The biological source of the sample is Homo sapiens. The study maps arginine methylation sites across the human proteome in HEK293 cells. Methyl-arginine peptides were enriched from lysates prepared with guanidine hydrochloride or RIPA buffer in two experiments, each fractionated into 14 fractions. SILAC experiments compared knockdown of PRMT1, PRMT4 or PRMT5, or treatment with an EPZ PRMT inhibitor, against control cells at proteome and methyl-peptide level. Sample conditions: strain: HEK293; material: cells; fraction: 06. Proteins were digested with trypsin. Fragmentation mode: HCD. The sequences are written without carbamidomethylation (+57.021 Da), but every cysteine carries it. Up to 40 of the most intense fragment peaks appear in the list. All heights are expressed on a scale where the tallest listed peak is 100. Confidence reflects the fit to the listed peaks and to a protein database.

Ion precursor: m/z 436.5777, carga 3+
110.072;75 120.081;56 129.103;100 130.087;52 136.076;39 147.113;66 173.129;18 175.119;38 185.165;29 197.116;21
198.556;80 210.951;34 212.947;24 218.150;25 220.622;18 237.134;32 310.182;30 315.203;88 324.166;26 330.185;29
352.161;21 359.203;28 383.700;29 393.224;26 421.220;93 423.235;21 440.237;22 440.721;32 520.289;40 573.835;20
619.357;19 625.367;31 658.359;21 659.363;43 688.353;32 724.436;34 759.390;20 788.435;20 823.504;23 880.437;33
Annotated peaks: {"y1-H2O": 129.103, "b4": 421.220, "y3": 315.203, "H immonium": 110.072, "y1": 147.113, "y1-NH3": 130.087, "b5": 520.289, "y7-CH4SO": 724.436, "b8": 880.437, "internal-VH": 237.134, "b8++": 440.721, "y6-CH4SO": 625.367, "b6++": 310.182, "b7++": 383.700, "a4": 393.224, "internal-SVH": 324.166, "y2": 218.150, "y8-CH4SO": 823.504, "internal-SVHV": 423.235, "y7": 788.435, "b6": 619.357}
Sequences that fit:
1) PSVHVVM[Oxidation]NLPAK: 99%
Formula: C58H98N16O16S; Monoisotopic mass: 1306.7067 Da; Mass error: +3.5 ppm; Explained intensity: 60%; Cleavages seen: 8 of 11; Protein's organism: Homo sapiens; Observed mass: 1306.711 Da; Residues the ladder does not order: P1-H4